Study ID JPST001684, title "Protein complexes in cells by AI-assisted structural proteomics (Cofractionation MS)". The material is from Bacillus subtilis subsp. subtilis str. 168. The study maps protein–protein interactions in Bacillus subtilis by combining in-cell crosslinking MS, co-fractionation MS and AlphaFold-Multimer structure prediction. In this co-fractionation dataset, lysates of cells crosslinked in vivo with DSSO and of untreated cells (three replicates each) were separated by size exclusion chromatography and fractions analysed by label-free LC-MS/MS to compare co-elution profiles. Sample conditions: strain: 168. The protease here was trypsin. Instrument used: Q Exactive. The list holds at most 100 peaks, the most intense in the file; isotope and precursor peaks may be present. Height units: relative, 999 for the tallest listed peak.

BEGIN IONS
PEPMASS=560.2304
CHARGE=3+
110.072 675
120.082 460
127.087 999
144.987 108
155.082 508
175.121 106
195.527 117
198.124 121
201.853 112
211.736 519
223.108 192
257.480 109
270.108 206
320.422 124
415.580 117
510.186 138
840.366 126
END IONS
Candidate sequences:
  GPDSDGYFHDEHVGF, likely
Neutral mass: 1677.669 Da
Peaks accounted for:
ion	m/z
a2	127.087
imm H	110.072
b2	155.082
imm F	120.082
b3	270.108
y2	223.108
y7	840.366